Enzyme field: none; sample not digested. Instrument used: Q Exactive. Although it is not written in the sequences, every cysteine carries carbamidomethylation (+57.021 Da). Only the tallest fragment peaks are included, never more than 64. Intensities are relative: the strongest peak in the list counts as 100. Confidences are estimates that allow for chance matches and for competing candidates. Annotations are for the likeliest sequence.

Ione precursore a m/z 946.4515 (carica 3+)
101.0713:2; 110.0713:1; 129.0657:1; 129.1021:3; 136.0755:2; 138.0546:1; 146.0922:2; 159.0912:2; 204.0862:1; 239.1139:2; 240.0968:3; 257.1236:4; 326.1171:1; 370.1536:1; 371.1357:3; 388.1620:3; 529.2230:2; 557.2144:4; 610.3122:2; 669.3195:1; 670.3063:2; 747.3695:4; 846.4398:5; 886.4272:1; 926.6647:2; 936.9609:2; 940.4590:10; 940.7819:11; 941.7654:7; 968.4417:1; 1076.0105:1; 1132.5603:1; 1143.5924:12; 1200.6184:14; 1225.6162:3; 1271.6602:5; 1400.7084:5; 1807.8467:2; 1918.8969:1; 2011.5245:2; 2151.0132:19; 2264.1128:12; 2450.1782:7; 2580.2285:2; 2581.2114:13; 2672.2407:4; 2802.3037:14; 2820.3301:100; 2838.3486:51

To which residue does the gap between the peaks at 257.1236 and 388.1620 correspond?
The two peaks differ by 131.0384; this matches methionine (M), residue mass 131.0405.

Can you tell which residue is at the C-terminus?
F = phenylalanine.

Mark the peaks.
326.1171 -> y2 +CF | 610.3122 -> y4 +RK | 747.3695 -> y5 +H | 846.4398 -> y6 +V | 1143.5924 -> y9 +PSI | 1200.6184 -> y10 +G | 1271.6602 -> y11 +A | 1400.7084 -> y12 +E | 1807.8467 -> y15 +EYD | 968.4417 -> y16^2+ +Q | 2151.0132 -> y18 +SK | 1076.0105 -> y18^2+ | 2264.1128 -> y19 +I | 1132.5603 -> y19^2+ | 2450.1782 -> y20 +W | 1225.6162 -> y20^2+ | 2581.2114 -> y21 +M | 257.1236 -> b2 +QQ | 388.1620 -> b3 +M | 2672.2407 -> b22 | 1918.8969 -> y16-NH3 | 239.1139 -> b2-H2O | 240.0968 -> b2-NH3 | 370.1536 -> b3-H2O | 371.1357 -> b3-NH3 | 557.2144 -> b4-NH3 | 669.3195 -> b5-H2O | 670.3063 -> b5-NH3 | 101.0713 -> a1 | 940.4590 -> precursor-H2O^3+ | 940.7819 -> precursor-NH3^3+ | 129.0657 -> int AG | 110.0713 -> imm H | 136.0755 -> imm Y | 159.0912 -> imm W

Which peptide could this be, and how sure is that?
QQMWISKQEYDEAGPSIVHRKCF
How sure: 99%
Runners-up: none

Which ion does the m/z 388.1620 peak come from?
mz=388.1620; ion=b3; description=the first 3 residues (QQM), charge 1+

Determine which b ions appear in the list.
b2, b3 and b22.